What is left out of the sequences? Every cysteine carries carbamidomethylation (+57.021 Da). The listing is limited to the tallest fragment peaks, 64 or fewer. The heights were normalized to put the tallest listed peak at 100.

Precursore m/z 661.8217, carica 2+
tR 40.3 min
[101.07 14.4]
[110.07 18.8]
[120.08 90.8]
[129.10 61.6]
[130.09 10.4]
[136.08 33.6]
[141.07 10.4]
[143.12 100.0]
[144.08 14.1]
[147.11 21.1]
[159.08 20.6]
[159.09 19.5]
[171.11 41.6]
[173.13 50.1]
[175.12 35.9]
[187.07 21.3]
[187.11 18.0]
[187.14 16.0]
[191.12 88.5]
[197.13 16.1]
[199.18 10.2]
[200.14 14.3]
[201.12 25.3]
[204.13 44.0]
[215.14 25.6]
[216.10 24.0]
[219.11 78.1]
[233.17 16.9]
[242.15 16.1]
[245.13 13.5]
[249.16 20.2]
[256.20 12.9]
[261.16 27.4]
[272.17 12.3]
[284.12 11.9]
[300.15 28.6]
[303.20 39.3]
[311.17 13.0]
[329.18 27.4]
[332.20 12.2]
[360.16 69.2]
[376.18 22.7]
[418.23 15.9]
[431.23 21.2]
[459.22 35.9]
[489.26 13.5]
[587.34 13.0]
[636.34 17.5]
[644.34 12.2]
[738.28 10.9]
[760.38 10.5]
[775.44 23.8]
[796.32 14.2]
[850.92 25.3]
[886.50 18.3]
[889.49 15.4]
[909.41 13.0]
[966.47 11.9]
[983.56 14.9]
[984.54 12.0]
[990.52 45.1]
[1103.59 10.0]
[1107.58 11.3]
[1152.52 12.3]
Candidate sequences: {"GLADSGWFLDNK": "99%"}
Mods: none
Formula: C60H87N15O19
Theoretical neutral mass: 1321.6303 Da
Bonds covered: 8 of 11
Source protein: Notum, palmitoleoyl-protein carboxylesterase (NOTUM, F7CDT1)
Protein positions: 458-469
Organism: Equus caballus
Precursor neutral mass: 1321.629 Da
Residues the ladder does not order: G1-L2, S5-W7
Interpreted peaks: 147.11 y_1, 261.16 y_2, 376.18 y_3, 489.26 y_4, 636.34 y_5, 966.47 y_8, 1152.52 y_10, 171.11 b_2, 242.15 b_3, 129.10 y_1-H2O, 130.09 y_1-NH3, 143.12 a_2, 300.15 internal LAD, 120.08 imm. F, 159.09 imm. W

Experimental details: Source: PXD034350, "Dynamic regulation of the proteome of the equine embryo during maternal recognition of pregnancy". This one is from Equus caballus. The sample: material: embryo (conceptus). Digestion protease: trypsin. Mass spectrometer Q Exactive HF, fragmentation HCD.